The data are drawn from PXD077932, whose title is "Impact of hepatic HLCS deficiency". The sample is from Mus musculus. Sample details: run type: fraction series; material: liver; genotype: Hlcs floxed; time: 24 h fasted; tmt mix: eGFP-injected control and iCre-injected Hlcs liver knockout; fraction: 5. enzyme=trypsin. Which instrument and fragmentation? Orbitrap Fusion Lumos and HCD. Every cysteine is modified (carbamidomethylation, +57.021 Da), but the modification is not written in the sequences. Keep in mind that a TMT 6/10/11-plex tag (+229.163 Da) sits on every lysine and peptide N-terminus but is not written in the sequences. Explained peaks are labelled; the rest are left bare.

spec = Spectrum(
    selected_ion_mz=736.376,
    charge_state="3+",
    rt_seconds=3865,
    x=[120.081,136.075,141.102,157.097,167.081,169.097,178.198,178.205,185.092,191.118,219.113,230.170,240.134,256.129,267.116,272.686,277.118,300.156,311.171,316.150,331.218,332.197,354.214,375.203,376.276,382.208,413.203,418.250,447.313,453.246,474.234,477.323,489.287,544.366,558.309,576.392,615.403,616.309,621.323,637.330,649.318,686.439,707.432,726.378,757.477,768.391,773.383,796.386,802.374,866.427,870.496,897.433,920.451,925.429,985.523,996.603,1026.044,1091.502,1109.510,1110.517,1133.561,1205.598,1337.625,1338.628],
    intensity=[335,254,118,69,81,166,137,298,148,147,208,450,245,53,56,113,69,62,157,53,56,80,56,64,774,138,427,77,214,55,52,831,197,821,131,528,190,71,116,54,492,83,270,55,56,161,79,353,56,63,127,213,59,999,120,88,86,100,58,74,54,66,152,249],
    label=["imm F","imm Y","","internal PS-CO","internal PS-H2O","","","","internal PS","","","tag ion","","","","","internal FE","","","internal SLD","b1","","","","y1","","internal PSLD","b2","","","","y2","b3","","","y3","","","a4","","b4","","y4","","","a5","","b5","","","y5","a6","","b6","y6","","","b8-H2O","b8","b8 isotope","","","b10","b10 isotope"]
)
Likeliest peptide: TSACFEPSLDYMVTK (prob. 99%)
Modified residues: only the fixed ones
Order taken from the database: P7-S8